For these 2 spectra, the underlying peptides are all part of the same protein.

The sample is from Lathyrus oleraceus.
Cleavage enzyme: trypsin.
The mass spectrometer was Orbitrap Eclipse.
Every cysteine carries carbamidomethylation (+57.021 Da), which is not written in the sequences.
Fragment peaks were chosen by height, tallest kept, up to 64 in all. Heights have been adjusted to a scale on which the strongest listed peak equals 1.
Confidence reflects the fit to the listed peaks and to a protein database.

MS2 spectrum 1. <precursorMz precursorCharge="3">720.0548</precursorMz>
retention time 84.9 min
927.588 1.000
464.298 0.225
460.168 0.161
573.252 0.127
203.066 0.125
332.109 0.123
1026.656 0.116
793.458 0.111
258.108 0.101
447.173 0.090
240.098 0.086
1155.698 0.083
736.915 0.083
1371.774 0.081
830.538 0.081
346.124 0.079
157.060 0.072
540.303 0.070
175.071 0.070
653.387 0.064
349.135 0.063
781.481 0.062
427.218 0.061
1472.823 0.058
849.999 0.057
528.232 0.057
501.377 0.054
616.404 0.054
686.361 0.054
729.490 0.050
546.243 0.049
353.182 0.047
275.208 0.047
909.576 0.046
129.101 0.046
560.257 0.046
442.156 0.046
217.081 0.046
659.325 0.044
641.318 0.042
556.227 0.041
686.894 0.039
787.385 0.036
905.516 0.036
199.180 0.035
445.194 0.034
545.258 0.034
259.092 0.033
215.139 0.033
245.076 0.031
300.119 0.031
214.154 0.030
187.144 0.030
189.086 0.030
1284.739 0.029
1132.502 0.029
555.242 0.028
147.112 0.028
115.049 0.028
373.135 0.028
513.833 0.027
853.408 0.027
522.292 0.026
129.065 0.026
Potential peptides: {"SDEQILTSEEVPTIDLLKK": 0.99}
Fragment assignments:
m/z 129.101: y1-H2O
m/z 147.112: y1
m/z 175.071: a2
m/z 187.144: internal LT-CO
m/z 189.086: internal TS
m/z 203.066: b2
m/z 215.139: internal LT
m/z 217.081: internal SE
m/z 240.098: internal EQ-H2O
m/z 245.076: internal DE
m/z 258.108: internal EQ
m/z 259.092: internal EE
m/z 275.208: y2
m/z 332.109: b3
m/z 346.124: internal SEE
m/z 373.135: internal DEQ
m/z 427.218: internal EVPT
m/z 442.156: b4-H2O
m/z 445.194: internal SEEV
m/z 447.173: internal TSEE
m/z 460.168: b4
m/z 464.298: y8 2+
m/z 501.377: y4
m/z 513.833: y9 2+
m/z 540.303: internal PTIDL
m/z 545.258: a5
m/z 555.242: b5-H2O
m/z 556.227: b5-NH3
m/z 573.252: b5
m/z 616.404: y5
m/z 653.387: internal PTIDLL
m/z 729.490: y6
m/z 736.915: y13 2+
m/z 787.385: b7
m/z 793.458: y14 2+
m/z 830.538: y7
m/z 849.999: y15 2+
m/z 905.516: y16-NH3 2+
m/z 909.576: y8-H2O
m/z 927.588: y8
m/z 1026.656: y9
m/z 1132.502: b10
m/z 1155.698: y10
m/z 1284.739: y11
m/z 1371.774: y12
m/z 1472.823: y13

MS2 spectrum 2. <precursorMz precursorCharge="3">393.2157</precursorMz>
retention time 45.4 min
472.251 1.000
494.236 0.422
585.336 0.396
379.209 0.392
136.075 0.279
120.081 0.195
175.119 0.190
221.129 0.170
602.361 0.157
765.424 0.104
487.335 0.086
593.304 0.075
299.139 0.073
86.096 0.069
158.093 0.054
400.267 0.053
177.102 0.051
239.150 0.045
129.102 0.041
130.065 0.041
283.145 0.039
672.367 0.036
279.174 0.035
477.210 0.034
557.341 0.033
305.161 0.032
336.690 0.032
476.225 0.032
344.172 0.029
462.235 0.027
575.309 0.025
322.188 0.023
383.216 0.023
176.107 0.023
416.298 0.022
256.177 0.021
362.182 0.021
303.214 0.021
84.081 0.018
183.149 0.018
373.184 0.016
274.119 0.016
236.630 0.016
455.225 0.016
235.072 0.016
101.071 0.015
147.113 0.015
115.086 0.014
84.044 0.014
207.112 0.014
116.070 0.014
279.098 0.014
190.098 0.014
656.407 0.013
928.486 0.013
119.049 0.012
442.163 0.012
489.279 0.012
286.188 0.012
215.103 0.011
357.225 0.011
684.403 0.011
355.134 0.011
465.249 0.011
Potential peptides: {"VRTDIVDGFR": 0.99}
Fragment assignments:
m/z 86.096: immonium L/I
m/z 120.081: b2-NH3 2+
m/z 158.093: y1-NH3
m/z 175.119: y1
m/z 215.103: internal VD
m/z 236.630: b4 2+
m/z 239.150: b2-NH3
m/z 256.177: b2
m/z 305.161: y2-NH3
m/z 322.188: y2
m/z 357.225: b3
m/z 362.182: y3-NH3
m/z 373.184: internal RTD
m/z 379.209: y3
m/z 455.225: b4-NH3
m/z 472.251: b4
m/z 476.225: y4-H2O
m/z 477.210: y4-NH3
m/z 494.236: y4
m/z 557.341: a5
m/z 585.336: b5
m/z 593.304: y5
m/z 656.407: a6
m/z 684.403: b6
Another precursor seems to contribute: TFYYDALKR/3 at m/z 392.87, with y2 303.214, y3 416.298, y4 487.335, y5 602.361, y6 765.424, y7 928.486

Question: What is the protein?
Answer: Amine oxidase domain-containing protein (KIW84_015059, A0A9D5BPR0, Pisum sativum).

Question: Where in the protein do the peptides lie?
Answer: VRTDIVDGFR (82-91), SDEQILTSEEVPTIDLLKK (173-191).

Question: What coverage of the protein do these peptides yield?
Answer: That is 29 of 330 residues, so 9%.